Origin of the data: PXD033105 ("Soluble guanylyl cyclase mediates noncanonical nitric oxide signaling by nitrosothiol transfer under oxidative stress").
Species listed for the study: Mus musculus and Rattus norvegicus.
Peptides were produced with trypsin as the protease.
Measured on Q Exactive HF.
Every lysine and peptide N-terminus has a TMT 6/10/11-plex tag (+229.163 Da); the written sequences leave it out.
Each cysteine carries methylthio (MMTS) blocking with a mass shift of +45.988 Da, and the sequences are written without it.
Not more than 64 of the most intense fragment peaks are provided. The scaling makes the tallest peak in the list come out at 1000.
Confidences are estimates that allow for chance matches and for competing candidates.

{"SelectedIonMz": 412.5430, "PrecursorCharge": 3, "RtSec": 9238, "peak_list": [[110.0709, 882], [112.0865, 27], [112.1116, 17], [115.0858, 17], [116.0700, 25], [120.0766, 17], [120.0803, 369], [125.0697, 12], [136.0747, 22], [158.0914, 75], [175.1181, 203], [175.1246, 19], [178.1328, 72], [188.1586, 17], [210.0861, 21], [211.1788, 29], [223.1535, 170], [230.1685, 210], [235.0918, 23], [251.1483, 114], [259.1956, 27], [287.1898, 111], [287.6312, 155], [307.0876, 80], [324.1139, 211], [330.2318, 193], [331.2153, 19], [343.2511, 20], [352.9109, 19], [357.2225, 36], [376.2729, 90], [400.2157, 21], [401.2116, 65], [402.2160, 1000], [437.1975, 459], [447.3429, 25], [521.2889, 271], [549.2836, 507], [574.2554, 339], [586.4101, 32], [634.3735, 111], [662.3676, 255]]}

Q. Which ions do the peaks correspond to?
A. 110.0709 immonium H; 112.0865 immonium R-NH3; 120.0803 immonium F; 158.0914 y1-NH3; 175.1181 y1; 223.1535 int(LH-CO); 230.1685 cleaved tag; 251.1483 int(LH); 259.1956 a1; 287.1898 b1; 287.6312 y4++; 307.0876 y2-NH3; 324.1139 y2; 400.2157 b5++; 402.2160 b2; 437.1975 y3; 521.2889 a3; 549.2836 b3; 574.2554 y4; 634.3735 a4; 662.3676 b4

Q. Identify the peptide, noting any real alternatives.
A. GDFLHLCR [99%]

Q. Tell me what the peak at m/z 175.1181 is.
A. Assignment for m/z 175.1181: y1, i.e. the last residue (R), charge 1+.

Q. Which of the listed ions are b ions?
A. b1, b2, b3, b4 and b5.

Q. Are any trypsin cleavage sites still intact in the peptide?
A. No.